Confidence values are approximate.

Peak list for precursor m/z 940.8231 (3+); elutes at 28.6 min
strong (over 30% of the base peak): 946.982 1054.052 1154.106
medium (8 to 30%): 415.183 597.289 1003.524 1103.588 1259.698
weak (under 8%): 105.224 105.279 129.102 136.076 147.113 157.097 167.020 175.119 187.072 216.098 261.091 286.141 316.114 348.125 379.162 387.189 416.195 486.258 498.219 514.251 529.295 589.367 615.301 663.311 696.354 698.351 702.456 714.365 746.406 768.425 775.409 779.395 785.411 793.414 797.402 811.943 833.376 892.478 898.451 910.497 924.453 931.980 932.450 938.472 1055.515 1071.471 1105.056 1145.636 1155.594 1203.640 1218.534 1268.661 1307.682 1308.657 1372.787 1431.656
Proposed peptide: VGEEVTVTIPPEKGYGFRDESLIER
Match probability: 99%
Competing matches: n/a
Modified residues: none | Calculated mass: 2819.4341 Da | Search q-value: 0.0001 | Protein match: Peptidyl-prolyl cis-trans isomerase (MMP1190, Q6LY03) | Species: Methanococcus maripaludis
Marked peaks: 946.98 [y_16^2], 1054.05 [y_18^2], 1154.11 [y_20^2], 1103.59 [y_19^2], 415.18 [b_4], 1003.52 [y_17^2], 597.29 [b_6-H2O], 1203.64 [y_21^2], 316.11 [int GEE], 938.47 [y_16-NH3^2], 514.25 [b_5], 486.26 [a_5], 129.10 [a_2], 615.30 [b_6], 175.12 [y_1], 696.35 [b_7-H2O], 286.14 [b_3], 387.19 [a_4], 785.41 [y_13^2], 797.40 [b_8-H2O], 746.41 [y_6], 898.45 [y_15^2], 910.50 [b_9-H2O], 187.07 [int GE], 136.08 [Imm-Y], 157.10 [b_2], 714.37 [b_7]

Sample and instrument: Species listed for the study: Nitratidesulfovibrio vulgaris str. Hildenborough and Methanococcus maripaludis S2. Sample conditions: treatment: monoculture; material: whole cells; medium: CCMA medium, anaerobic, 37 °C; time: stationary phase. Enzyme used for proteolysis: trypsin. Measured on Orbitrap Exploris 480 (HCD).